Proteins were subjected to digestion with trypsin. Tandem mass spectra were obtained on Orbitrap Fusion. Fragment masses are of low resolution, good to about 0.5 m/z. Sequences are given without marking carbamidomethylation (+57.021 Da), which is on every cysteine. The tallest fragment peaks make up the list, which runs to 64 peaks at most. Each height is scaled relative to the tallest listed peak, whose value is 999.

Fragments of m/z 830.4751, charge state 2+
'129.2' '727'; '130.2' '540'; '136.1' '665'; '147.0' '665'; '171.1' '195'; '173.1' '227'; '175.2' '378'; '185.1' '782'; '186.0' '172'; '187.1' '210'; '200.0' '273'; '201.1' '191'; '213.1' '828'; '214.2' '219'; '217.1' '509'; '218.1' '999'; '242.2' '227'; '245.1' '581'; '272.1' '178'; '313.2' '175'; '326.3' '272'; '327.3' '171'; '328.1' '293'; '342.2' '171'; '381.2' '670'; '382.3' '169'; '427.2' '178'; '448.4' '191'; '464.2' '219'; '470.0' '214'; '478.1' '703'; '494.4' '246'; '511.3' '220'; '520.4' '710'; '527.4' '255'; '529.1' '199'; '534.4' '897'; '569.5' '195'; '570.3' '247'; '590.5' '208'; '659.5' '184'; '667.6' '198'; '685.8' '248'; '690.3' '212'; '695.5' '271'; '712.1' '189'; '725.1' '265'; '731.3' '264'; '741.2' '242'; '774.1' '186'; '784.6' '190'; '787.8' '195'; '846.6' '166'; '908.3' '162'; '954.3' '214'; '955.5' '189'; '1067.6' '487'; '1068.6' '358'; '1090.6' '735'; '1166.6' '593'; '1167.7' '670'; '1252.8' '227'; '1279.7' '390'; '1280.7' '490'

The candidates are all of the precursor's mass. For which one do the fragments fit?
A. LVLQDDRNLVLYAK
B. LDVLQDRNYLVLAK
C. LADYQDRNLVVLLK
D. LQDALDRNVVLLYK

A = LVLQDDRNLVLYAK.

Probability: 99%
Assignments: 136.1: immonium Y, 147.0: y1, 185.1: a2, 213.1: b2, 218.1: y2, 326.3: b3, 381.2: y3, 382.3: y3 M+1, 494.4: y4, 534.4: b9²⁺, 774.1: y13²⁺, 954.3: b8, 1067.6: b9, 1068.6: b9 M+1, 1166.6: b10, 1279.7: b11